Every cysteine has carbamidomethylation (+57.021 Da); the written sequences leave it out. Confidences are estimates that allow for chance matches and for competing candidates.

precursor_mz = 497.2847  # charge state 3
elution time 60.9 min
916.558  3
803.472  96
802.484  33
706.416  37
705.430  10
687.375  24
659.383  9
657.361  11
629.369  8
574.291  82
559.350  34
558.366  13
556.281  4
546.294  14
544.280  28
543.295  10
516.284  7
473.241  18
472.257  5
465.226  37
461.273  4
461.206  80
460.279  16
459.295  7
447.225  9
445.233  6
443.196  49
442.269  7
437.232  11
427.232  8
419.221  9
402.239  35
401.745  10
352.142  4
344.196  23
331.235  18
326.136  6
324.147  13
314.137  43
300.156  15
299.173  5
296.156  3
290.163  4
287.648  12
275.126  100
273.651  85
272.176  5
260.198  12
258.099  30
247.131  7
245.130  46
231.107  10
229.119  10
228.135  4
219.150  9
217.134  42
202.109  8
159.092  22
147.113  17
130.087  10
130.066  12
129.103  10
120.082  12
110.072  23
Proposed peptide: HHWILPFVQ[Deamidated]ALK
Confidence: very high, 99%
Elemental formula: C74H108N18O15
Calculated mass: 1488.8242 Da
Bond coverage: 10 of 11
Organism: Homo sapiens
Observed mass: 1488.832 Da
Matched peaks:
110.072	imm(H)
120.082	imm(F)
129.103	y1-H2O
130.087	y1-NH3
147.113	y1
159.092	imm(W)
217.134	int(PF-CO)
229.119	int(VQ[Deamidated])
231.107	b3(2+)
245.130	int(PF)
247.131	a2
260.198	y2
275.126	b2
287.648	b4(2+)
300.156	int(VQ[Deamidated]A)
324.147	int(HW)
331.235	y3
344.196	int(PFV)
402.239	y7(2+)
437.232	int(HWI)
442.269	y4-H2O
443.196	b3-H2O
447.225	int(FVQ[Deamidated]A)
460.279	y4
461.206	b3
473.241	int(PFVQ[Deamidated])
544.280	int(PFVQ[Deamidated]A)
546.294	a4
556.281	b4-H2O
559.350	y5
574.291	b4
657.361	int(PFVQ[Deamidated]AL)
659.383	a5
687.375	b5
706.416	y6
803.472	y7
916.558	y8

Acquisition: The sample originates from Homo sapiens. Digestion enzyme: trypsin. Fragmentation | HCD.